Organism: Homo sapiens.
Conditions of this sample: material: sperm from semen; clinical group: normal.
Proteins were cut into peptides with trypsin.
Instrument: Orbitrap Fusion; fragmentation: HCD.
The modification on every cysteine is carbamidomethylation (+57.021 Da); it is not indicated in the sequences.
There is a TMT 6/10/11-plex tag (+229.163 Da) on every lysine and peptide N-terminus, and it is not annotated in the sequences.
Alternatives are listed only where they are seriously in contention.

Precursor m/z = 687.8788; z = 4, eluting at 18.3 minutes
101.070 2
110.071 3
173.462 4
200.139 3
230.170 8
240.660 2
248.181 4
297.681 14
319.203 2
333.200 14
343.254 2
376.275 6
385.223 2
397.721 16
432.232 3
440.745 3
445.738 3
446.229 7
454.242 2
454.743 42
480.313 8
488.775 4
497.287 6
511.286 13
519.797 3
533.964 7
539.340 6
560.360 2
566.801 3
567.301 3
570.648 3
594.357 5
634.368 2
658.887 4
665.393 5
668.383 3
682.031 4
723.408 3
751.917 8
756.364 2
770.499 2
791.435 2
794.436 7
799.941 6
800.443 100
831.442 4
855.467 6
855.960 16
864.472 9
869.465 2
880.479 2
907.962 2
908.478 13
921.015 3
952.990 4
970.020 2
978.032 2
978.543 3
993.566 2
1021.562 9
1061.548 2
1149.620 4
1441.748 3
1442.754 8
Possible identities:
  IHNAENIQPGEQKYEYK: 99%
Modified residues: only the fixed ones; Bonds covered: 15 of 16; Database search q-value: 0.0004; Source protein: Eukaryotic translation initiation factor 4 gamma 1 (EIF4G1, Q04637); Species: Homo sapiens; Measured neutral mass: 2747.486 Da; Order not fixed by the main ion series: Q12-K13
Matched peaks: 376.275 -> y1; 539.340 -> y2; 668.383 -> y3; 831.442 -> y4; 658.887 -> y6++; 723.408 -> y7++; 751.917 -> y8++; 800.443 -> y9++; 533.964 -> y9+++; 864.472 -> y10++; 921.015 -> y11++; 978.032 -> y12++; 343.254 -> b1; 480.313 -> b2; 240.660 -> b2++; 594.357 -> b3; 297.681 -> b3++; 665.393 -> b4; 333.200 -> b4++; 794.436 -> b5; 397.721 -> b5++; 908.478 -> b6; 454.743 -> b6++; 1021.562 -> b7; 511.286 -> b7++; 1149.620 -> b8; 791.435 -> y9-H2O++; 855.467 -> y10-H2O++; 855.960 -> y10-NH3++; 445.738 -> b6-H2O++; 446.229 -> b6-NH3++; 566.801 -> b8-NH3++; 880.479 -> a6; 993.566 -> a7; 101.070 -> Imm-Q; 110.071 -> Imm-H; 230.170 -> whole tag; 567.301 -> b8-NH3++ isotope; 978.543 -> y12++ isotope